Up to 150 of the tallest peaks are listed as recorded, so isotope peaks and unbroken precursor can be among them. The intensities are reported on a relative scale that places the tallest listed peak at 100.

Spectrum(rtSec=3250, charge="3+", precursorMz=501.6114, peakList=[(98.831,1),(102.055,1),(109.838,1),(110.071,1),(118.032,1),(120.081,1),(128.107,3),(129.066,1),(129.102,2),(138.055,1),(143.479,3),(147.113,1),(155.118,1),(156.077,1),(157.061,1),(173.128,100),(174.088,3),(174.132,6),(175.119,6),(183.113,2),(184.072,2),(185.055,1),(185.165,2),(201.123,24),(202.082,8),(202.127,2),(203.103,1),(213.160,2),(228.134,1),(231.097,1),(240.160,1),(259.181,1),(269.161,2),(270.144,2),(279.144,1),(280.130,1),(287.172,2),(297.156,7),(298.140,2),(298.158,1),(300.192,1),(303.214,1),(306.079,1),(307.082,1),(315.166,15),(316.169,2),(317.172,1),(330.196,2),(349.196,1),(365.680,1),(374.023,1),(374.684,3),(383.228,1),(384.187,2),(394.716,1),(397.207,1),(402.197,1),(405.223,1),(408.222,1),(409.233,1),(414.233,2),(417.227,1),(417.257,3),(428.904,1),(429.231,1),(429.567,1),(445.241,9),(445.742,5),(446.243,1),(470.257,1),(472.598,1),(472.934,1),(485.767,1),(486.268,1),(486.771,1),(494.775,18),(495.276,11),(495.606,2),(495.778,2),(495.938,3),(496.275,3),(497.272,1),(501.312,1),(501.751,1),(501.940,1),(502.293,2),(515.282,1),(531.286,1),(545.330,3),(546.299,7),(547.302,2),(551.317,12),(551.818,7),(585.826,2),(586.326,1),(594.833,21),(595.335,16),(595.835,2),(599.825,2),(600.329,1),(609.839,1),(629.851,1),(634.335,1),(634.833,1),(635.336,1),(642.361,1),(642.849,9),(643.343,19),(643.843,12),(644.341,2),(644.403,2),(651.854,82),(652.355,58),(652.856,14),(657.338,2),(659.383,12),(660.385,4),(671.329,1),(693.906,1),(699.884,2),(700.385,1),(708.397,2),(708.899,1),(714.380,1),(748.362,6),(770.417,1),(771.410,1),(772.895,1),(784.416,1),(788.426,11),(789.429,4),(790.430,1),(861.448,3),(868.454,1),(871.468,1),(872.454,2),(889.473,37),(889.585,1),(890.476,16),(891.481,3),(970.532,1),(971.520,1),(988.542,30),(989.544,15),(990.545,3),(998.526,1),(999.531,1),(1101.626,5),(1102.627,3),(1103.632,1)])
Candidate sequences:
1. SLNSIVTELENKR - 99%
Modifications: none; Monoisotopic mass: 1501.8100 Da; Matched intensity: 89%; Protein match: Chromosome condensation protein dpy-27 (dpy-27, P48996); Organism: Caenorhabditis elegans; Neutral mass: 1501.812 Da; Order taken from the database: none
Matched peaks: y1 = 175.119 | y2 = 303.214 | y3 = 417.257 | y4 = 546.299 | y5 = 659.383 | y5^2 = 330.196 | y6 = 788.426 | y6^2 = 394.716 | y7 = 889.473 | y7^2 = 445.241 | y8 = 988.542 | y8^2 = 494.775 | y9 = 1101.626 | y9^2 = 551.317 | y10^2 = 594.833 | y11^2 = 651.854 | y12^2 = 708.397 | y12^3 = 472.598 | b2 = 201.123 | b3 = 315.166 | b4 = 402.197 | b5 = 515.282 | y5-NH3 = 642.361 | y6-H2O = 770.417 | y7-H2O = 871.468 | y7-NH3 = 872.454 | y8-H2O = 970.532 | y8-NH3 = 971.520 | y8-H2O^2 = 485.767 | y10-H2O^2 = 585.826 | y11-H2O^2 = 642.849 | y11-NH3^2 = 643.343 | y12-NH3^2 = 699.884 | b2-H2O = 183.113 | b3-H2O = 297.156 | b3-NH3 = 298.140 | b4-H2O = 384.187 | b5-H2O = 497.272 | a2 = 173.128 | a3 = 287.172 | p-NH3^3 = 495.938 | internal NS-CO = 174.088 | internal NS-H2O = 184.072 | internal IV-CO = 185.165 | internal NS = 202.082 | internal TE-CO = 203.103 | internal IV = 213.160 | internal LN = 228.134 | internal TE = 231.097 | internal SIV = 300.192 | internal NSIV = 414.233 | E immonium = 102.055 | a2 isotope = 174.132 | b2 isotope = 202.127 | b3-H2O isotope = 298.158 | b3 isotope = 316.169 | y7^2 isotope = 445.742 | y7^2 2nd isotope = 446.243 | y12^3 isotope = 472.934 | y8^2 isotope = 495.276 | y8^2 2nd isotope = 495.778 | p-NH3^3 isotope = 496.275 | y4 isotope = 547.302 | y9^2 isotope = 551.818 | y10-H2O^2 isotope = 586.326 | y10^2 isotope = 595.335 | y10^2 2nd isotope = 595.835 | y11-NH3^2 isotope = 643.843 | y11-NH3^2 2nd isotope = 644.341 | y11^2 isotope = 652.355 | y11^2 2nd isotope = 652.856 | y5 isotope = 660.385 | y12-NH3^2 isotope = 700.385 | y12^2 isotope = 708.899 | y6 isotope = 789.429 | y6 2nd isotope = 790.430 | y7 isotope = 890.476 | y7 2nd isotope = 891.481 | y8 isotope = 989.544 | y8 2nd isotope = 990.545 | y9 isotope = 1102.627 | y9 2nd isotope = 1103.632

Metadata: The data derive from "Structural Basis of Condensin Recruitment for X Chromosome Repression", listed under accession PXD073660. Sample source (organism): Caenorhabditis elegans. Protein cleavage by trypsin. Spectrometer: Orbitrap Ascend.